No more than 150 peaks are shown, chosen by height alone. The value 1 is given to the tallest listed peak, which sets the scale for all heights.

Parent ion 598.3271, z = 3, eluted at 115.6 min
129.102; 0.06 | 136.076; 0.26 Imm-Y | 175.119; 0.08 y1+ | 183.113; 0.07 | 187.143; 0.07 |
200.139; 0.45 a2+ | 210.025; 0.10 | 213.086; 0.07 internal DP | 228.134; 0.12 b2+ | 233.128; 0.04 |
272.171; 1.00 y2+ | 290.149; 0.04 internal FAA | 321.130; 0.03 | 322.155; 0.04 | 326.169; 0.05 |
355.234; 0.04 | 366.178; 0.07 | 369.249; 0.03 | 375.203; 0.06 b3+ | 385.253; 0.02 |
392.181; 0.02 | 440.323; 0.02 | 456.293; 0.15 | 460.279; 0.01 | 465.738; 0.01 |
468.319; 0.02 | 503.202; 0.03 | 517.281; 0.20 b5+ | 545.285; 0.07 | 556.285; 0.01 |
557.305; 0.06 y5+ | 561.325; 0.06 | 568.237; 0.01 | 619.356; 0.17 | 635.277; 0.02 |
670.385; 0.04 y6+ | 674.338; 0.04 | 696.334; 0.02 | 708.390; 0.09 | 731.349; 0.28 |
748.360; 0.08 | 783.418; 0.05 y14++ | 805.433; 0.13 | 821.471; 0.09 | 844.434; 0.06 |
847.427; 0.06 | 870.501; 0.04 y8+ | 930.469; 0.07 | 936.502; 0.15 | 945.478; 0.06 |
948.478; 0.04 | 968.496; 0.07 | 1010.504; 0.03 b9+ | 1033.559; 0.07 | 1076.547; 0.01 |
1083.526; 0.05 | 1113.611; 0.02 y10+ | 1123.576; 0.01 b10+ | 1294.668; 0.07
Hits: {"NIFAAYDKSLLVADPR": "very strong, 99%"}
Theoretical neutral mass: 1791.9519 Da | Mass error: +4.2 ppm | Explained intensity: 49% | Bond coverage: 10 of 15 | From protein: Small ribosomal subunit protein uS9 (rps-16, Q22054) | Residues: 108-123 | Organism: Caenorhabditis elegans | Observed mass: 1791.959 Da | Stretches of unproven order: N1-I2, D7-K8, V12-D14
Likely co-fragmented peptide: YPDLFTIEAK, charge 2, m/z 598.81; its peaks: y4+ 460.28, y5+ 561.33, y6+ 708.39, y7+ 821.47, y8+ 936.50, y9+ 1033.56

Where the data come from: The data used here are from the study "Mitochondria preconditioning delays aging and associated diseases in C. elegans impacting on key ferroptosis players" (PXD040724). This one is from Caenorhabditis elegans. The study asks whether mild iron depletion, through frataxin silencing or the iron chelator bipyridine, protects C. elegans against hypoxia-, age- and proteotoxicity-induced neuromuscular decline, possibly by counteracting ferroptosis. Proteomics of worm lysates was used to examine the mechanism. Recorded for this sample: material: whole worms; extract: tryptic digest of worm lysate. For digestion, trypsin was used. MS instrument: Q Exactive.